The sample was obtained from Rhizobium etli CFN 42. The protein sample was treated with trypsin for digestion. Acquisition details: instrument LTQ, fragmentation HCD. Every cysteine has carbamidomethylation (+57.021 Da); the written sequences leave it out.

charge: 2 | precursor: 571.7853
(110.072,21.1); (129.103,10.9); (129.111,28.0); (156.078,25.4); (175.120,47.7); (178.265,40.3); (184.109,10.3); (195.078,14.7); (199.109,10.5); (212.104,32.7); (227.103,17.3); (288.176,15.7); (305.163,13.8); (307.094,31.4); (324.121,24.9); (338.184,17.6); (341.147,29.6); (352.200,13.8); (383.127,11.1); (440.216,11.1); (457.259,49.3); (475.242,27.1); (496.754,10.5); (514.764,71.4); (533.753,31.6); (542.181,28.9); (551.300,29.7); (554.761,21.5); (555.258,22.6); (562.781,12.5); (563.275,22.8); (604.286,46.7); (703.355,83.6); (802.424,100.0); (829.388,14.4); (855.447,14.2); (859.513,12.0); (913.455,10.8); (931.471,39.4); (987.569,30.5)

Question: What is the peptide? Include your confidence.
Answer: NPEVVEHYR
Match confidence: 99%

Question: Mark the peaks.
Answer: {"175.12": "y1+", "338.18": "y2+", "475.24": "y3+", "604.29": "y4+", "703.36": "y5+", "802.42": "y6+", "931.47": "y7+", "514.76": "y8++", "212.10": "b2+", "341.15": "b3+", "440.22": "b4+", "913.46": "y7-H2O+", "195.08": "b2-NH3+", "324.12": "b3-NH3+", "184.11": "a2+", "562.78": "precursor-H2O++", "563.28": "precursor-NH3++", "199.11": "internal-PE-CO", "227.10": "internal-PE", "110.07": "imm. H"}

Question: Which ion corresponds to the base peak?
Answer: The ion observed at m/z 802.424 is y6+. It represents the last 6 residues (VVEHYR), charge 1+.

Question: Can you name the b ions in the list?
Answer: b2, b3 and b4.